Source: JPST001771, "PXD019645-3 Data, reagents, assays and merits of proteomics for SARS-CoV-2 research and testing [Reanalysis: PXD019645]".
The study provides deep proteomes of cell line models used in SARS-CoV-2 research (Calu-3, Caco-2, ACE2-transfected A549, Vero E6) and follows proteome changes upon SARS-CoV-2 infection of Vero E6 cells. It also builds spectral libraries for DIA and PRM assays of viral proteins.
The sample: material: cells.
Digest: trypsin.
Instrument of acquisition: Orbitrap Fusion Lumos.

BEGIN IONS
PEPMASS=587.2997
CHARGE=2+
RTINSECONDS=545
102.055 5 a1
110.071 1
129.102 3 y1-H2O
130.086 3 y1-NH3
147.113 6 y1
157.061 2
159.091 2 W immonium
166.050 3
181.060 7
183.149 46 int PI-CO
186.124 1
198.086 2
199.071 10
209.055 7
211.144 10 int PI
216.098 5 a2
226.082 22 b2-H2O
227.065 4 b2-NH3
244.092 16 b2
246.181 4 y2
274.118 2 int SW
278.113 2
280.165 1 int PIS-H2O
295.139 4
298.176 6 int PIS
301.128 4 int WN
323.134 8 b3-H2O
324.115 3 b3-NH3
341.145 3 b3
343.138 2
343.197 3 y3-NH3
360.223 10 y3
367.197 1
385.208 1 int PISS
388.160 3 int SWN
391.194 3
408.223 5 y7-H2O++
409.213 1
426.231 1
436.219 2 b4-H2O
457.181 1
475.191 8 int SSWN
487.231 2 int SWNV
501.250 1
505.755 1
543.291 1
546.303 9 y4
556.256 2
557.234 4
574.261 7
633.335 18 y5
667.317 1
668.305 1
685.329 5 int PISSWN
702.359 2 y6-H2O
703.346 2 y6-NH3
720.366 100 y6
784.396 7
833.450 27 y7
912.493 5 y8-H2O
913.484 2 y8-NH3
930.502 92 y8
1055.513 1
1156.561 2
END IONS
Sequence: ENPISSWNVK - near certain, 99%
Modifications: none | Elemental formula: C52H80N14O17 | Error: +1.9 ppm | Bond coverage: 8 of 9 | Measured neutral mass: 1172.585 Da | Residues whose order the peaks leave open: E1-N2